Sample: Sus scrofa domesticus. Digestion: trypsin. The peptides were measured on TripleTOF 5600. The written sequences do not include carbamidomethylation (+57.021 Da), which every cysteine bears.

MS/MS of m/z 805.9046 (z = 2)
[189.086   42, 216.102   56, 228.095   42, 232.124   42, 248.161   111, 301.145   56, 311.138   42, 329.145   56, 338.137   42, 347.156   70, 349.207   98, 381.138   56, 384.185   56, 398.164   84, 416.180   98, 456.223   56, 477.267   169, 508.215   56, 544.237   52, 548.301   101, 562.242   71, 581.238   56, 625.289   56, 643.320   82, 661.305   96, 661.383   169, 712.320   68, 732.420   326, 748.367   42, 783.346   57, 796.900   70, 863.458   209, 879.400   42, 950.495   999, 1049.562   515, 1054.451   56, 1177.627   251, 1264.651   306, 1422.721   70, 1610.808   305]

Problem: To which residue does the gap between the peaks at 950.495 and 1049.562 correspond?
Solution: Taking the difference yields 99.067, in agreement with valine (V), residue mass 99.068.

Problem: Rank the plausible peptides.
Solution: STGTSQVSMALAGATTK - secure

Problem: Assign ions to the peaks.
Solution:
b2 189.086
b3-H2O 228.095
y2 248.161
b4-H2O 329.145
b4 347.156
y3 349.207
b5-H2O 416.180
y5 477.267
b6-H2O 544.237
y6 548.301
b6 562.242
b7 661.305
y7 661.383
y8 732.420
parent-H2O^2+ 796.900
y9 863.458
b9 879.400
y10 950.495
y11 1049.562
y12 1177.627
y13 1264.651
y15 1422.721
parent 1610.808